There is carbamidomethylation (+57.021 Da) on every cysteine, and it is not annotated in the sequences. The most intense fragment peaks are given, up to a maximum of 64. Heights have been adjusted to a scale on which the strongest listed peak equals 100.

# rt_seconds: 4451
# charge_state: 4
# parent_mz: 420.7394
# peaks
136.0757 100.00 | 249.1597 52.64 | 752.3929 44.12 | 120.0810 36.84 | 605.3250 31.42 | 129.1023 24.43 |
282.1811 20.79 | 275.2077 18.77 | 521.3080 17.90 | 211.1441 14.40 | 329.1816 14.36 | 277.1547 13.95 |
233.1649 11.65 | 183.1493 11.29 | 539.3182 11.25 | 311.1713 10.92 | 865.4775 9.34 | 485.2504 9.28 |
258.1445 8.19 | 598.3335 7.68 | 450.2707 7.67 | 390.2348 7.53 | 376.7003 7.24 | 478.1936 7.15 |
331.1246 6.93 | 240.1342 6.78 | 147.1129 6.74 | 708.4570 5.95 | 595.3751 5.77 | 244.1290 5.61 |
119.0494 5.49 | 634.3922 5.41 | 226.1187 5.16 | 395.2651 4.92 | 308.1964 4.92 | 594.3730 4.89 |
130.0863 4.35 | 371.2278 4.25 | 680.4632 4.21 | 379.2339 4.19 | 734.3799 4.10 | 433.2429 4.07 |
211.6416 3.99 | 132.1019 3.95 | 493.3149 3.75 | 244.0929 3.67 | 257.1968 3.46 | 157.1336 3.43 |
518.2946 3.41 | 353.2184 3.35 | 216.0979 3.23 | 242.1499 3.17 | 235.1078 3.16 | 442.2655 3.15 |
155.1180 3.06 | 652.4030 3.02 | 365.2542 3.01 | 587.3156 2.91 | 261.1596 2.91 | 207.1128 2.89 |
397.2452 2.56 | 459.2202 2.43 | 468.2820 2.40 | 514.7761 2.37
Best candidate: EKPLALYIFSQDKK, 98%
Elemental formula: C79H126N18O22
Calculated mass: 1678.9294 Da
Precursor mass error: -0.5 ppm
Share of listed intensity explained: 80%
Cleavages seen: 11 of 13
Source protein: Aldehyde dehydrogenase family 3 member A2 (aldh3a2b, A0A8C4D9H3)
Location: 291-304
Organism: Dicentrarchus labrax
Neutral mass: 1678.928 Da
Order not shown by the fragments: E1-K2, P3-L4
Assigned peaks:
120.0810	imm(F)
129.1023	y1-H2O
130.0863	y1-NH3
136.0757	imm(Y)
147.1129	y1
183.1493	internal-PL-CO
207.1128	internal-FS-CO
211.1441	internal-PL
216.0979	internal-SQ
235.1078	internal-FS
240.1342	b2-H2O
244.0929	internal-QD
244.1290	internal-DK
249.1597	internal-LY-CO
257.1968	y2-H2O
258.1445	b2
261.1596	b5-H2O 2+
275.2077	y2
277.1547	internal-LY
282.1811	internal-PLA
331.1246	internal-SQD
376.7003	y6 2+
390.2348	y3
395.2651	internal-PLAL
433.2429	y7 2+
450.2707	b4-H2O
459.2202	internal-SQDK
468.2820	b4
478.1936	internal-FSQD
514.7761	y8 2+
518.2946	y4
521.3080	b5-H2O
539.3182	b5
587.3156	y5-H2O
605.3250	y5
634.3922	b6-H2O
652.4030	b6
734.3799	y6-H2O
752.3929	y6
865.4775	y7

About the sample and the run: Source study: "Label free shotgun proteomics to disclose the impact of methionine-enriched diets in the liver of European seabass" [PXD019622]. Species of origin: Dicentrarchus labrax. Recorded for this sample: material: liver; time: 85 days of feeding. The protease used was trypsin. These spectra were measured on Q Exactive.